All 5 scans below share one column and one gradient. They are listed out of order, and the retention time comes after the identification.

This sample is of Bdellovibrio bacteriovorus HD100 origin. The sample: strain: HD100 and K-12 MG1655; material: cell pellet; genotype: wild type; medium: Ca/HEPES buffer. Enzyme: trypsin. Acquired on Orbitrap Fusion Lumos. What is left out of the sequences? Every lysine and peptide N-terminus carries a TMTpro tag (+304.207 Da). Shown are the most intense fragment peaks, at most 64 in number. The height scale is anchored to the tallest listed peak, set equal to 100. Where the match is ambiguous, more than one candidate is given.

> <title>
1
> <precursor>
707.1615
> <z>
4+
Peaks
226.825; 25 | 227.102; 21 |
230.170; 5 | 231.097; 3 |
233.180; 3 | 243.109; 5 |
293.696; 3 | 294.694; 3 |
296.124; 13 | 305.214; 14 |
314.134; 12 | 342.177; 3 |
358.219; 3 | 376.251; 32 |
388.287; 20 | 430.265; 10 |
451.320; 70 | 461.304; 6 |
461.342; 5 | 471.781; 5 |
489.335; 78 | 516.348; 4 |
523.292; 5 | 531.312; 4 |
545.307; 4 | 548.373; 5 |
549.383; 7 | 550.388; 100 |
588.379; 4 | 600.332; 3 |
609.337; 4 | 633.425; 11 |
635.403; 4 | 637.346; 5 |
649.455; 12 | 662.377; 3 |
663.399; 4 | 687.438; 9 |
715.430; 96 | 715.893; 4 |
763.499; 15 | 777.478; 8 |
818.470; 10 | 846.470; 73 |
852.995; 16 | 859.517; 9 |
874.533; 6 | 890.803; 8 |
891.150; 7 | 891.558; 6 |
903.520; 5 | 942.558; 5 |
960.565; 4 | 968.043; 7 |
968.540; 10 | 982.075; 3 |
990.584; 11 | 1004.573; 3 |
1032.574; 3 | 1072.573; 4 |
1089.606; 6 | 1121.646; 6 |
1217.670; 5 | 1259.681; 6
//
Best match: ALPEMPESLKTEQNVVK [0.99]
Matched peaks:
* 227.10 = int(PE)
* 231.10 = int(TE)
* 243.11 = int(QN)
* 296.12 = int(PES-H2O)
* 305.21 = tag ion
* 314.13 = int(PES)
* 342.18 = int(QNV)
* 376.25 = b(1)
* 451.32 = y(1)
* 461.34 = a(2)
* 489.34 = b(2)
* 550.39 = y(2)
* 633.43 = int(SLK)
* 649.46 = y(3)
* 663.40 = int(KTE)
* 687.44 = a(4)
* 715.43 = b(4)
* 763.50 = y(4)
* 777.48 = y(8) 2+
* 846.47 = b(5)
* 853.00 = b(10) 2+
* 859.52 = int(PESLK)
* 874.53 = y(5)-NH3
* 891.56 = y(5)
* 903.52 = b(11) 2+
* 960.57 = int(PESLKT)
* 968.04 = b(12) 2+
* 968.54 = b(12) 2+ isotope
* 982.08 = y(12)-NH3 2+
* 990.58 = y(12) 2+
* 1072.57 = b(7)
* 1121.65 = y(7)
tR = 72.2 min

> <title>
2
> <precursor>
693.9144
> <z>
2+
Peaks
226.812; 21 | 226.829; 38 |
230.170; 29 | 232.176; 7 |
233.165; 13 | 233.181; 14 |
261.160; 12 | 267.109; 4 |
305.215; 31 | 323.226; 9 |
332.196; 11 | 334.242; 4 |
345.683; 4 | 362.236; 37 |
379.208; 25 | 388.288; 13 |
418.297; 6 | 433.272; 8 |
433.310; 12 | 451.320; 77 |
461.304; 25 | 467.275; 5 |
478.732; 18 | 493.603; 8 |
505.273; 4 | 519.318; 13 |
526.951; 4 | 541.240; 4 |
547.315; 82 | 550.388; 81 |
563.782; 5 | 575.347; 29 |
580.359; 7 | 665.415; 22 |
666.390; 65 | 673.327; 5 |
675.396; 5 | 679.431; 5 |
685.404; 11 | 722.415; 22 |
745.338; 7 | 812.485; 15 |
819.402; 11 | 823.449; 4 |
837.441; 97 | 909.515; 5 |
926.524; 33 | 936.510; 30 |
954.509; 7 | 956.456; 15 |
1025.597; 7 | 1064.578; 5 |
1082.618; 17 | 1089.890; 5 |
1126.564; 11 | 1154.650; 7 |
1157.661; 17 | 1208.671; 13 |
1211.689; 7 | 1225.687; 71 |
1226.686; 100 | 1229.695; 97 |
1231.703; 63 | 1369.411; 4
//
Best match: GVNFDVK [0.99]
Matched peaks:
* 305.22 = tag ion
* 334.24 = a(1)
* 362.24 = b(1)
* 433.31 = a(2)
* 451.32 = y(1)
* 461.30 = b(2)
* 550.39 = y(2)
* 575.35 = b(3)
* 665.42 = y(3)
* 685.40 = precursor-NH3 2+
* 722.42 = b(4)
* 812.49 = y(4)
* 837.44 = b(5)
* 926.52 = y(5)
* 936.51 = b(6)
* 1025.60 = y(6)
tR = 61.9 min

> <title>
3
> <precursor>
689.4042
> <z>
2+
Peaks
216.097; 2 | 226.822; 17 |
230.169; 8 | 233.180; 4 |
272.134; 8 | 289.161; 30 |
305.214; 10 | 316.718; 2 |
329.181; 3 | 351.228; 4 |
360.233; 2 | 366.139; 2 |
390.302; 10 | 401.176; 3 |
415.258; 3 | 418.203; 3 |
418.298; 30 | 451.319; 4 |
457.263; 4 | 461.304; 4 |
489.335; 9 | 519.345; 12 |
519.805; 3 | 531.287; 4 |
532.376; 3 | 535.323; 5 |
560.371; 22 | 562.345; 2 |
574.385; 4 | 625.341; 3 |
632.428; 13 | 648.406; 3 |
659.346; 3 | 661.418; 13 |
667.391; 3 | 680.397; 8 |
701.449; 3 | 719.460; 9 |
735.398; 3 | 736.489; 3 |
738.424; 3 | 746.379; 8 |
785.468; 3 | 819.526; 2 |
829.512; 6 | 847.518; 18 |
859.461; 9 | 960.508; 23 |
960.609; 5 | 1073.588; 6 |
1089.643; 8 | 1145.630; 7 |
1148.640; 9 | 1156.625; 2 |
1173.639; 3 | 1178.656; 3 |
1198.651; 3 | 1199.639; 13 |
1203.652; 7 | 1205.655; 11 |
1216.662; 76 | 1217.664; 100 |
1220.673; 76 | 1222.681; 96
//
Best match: LTLSQIENR [0.99]
Matched peaks:
* 272.13 = y(2)-NH3
* 289.16 = y(2)
* 305.21 = tag ion
* 329.18 = int(LSQ)
* 390.30 = a(1)
* 401.18 = y(3)-NH3
* 418.20 = y(3)
* 418.30 = b(1)
* 519.35 = b(2)
* 531.29 = y(4)
* 632.43 = b(3)
* 659.35 = y(5)
* 680.40 = precursor-H2O 2+
* 701.45 = b(4)-H2O
* 719.46 = b(4)
* 746.38 = y(6)
* 819.53 = a(5)
* 829.51 = b(5)-H2O
* 847.52 = b(5)
* 859.46 = y(7)
* 960.51 = y(8)
* 960.61 = b(6)
* 1089.64 = b(7)
tR = 62.3 min

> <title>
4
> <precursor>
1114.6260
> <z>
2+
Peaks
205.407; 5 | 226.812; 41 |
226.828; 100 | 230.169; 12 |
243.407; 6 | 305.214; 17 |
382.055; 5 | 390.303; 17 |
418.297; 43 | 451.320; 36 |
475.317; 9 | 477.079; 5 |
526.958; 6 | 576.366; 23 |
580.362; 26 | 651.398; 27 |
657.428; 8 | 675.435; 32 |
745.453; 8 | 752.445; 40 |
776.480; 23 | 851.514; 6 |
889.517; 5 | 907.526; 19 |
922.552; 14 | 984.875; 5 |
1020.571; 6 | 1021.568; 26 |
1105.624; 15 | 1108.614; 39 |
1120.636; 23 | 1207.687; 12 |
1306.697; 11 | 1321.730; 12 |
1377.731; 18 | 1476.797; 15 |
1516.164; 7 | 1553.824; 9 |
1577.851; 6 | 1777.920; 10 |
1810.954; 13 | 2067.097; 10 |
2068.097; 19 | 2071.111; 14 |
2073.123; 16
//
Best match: IGTVTMNVGEAVTAEK [0.99]
Matched peaks:
* 305.21 = tag ion
* 390.30 = a(1)
* 418.30 = b(1)
* 451.32 = y(1)
* 475.32 = b(2)
* 576.37 = b(3)
* 580.36 = y(2)
* 651.40 = y(3)
* 657.43 = b(4)-H2O
* 675.44 = b(4)
* 752.45 = y(4)
* 776.48 = b(5)
* 851.51 = y(5)
* 889.52 = b(6)-H2O
* 907.53 = b(6)
* 922.55 = y(6)
* 1021.57 = b(7)
* 1105.62 = precursor-H2O 2+
* 1108.61 = y(8)
* 1120.64 = b(8)
* 1207.69 = y(9)
* 1306.70 = b(10)
* 1321.73 = y(10)
* 1377.73 = b(11)
* 1476.80 = b(12)
* 1553.82 = y(12)
* 1577.85 = b(13)
* 1777.92 = b(15)
* 1810.95 = y(15)
tR = 77.2 min

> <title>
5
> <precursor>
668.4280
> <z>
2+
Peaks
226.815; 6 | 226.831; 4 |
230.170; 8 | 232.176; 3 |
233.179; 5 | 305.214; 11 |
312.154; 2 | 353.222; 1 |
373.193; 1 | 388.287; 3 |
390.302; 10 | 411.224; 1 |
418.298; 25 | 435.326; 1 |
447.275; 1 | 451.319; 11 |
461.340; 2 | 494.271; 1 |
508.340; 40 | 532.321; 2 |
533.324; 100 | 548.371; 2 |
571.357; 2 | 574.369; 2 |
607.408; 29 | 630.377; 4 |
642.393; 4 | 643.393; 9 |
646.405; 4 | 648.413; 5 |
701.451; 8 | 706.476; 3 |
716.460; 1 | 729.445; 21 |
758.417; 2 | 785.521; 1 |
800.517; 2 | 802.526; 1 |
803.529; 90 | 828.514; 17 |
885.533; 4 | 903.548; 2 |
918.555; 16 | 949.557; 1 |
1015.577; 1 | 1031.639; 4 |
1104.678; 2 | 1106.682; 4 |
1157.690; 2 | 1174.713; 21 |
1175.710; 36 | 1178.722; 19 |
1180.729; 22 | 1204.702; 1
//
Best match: LDPVVGK [0.99]
Matched peaks:
* 305.21 = tag ion
* 312.15 = int(DPV)
* 390.30 = a(1)
* 411.22 = int(DPVV)
* 418.30 = b(1)
* 451.32 = y(1)
* 508.34 = y(2)
* 533.32 = b(2)
* 607.41 = y(3)
* 630.38 = b(3)
* 701.45 = a(4)
* 706.48 = y(4)
* 729.45 = b(4)
* 800.52 = a(5)
* 803.53 = y(5)
* 828.51 = b(5)
* 885.53 = b(6)
* 918.56 = y(6)
tR = 61.2 min